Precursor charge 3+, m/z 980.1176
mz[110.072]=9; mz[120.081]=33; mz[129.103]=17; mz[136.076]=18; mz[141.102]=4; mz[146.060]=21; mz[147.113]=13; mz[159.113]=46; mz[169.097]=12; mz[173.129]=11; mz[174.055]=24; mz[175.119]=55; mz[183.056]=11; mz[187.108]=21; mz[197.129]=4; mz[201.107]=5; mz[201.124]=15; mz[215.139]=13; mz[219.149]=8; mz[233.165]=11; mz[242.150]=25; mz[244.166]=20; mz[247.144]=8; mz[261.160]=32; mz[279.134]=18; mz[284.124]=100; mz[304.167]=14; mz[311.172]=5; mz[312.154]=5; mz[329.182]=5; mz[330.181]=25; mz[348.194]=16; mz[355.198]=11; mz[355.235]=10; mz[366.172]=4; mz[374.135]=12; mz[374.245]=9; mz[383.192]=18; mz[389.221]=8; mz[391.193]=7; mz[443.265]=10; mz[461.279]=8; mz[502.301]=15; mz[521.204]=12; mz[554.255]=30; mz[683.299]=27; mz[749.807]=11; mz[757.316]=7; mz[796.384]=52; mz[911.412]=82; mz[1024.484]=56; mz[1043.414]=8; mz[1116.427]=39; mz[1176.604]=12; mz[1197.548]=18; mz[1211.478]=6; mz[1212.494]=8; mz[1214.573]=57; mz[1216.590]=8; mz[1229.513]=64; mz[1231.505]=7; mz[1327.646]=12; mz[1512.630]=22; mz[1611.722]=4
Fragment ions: 175.12 [y1]; 391.19 [y3]; 554.26 [y4]; 683.30 [y5]; 796.38 [y6]; 911.41 [y7]; 1024.48 [y8]; 1214.57 [y9]; 1327.65 [y10]; 187.11 [b2]; 1116.43 [b10]; 1229.51 [b11]; 1512.63 [b14]; 1611.72 [b15]; 1197.55 [y9-NH3]; 169.10 [b2-H2O]; 284.12 [b3-H2O]; 1211.48 [b11-H2O]; 1212.49 [b11-NH3]; 159.11 [a2]; 304.17 [int. IW(+3.99)]; 383.19 [int. PADV]; 110.07 [immonium H]; 120.08 [immonium F]; 136.08 [immonium Y]
Putative peptide: SVDNGFDEHDIPADVIW(+3.99)LDIEYTDR - high
Modified residues: oxidation to kynurenine on W17
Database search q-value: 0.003
Neutral mass: 2937.331 Da
Stretches of unproven order: S1-V2, D3-D10, P12-D14, T23-D24

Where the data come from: Organisms in this study: Spodoptera frugiperda and Trichoplusia ni. Sample details: strain: Sf21; material: cells; extract: tryptic peptides, high pH reversed-phase prefractionated; method: MaxQuant Andromeda peak list, HCD FTMS. The peptides come from proteins digested with trypsin. Fragment m/z values are singly charged equivalents where a charge could be assigned, and as recorded otherwise.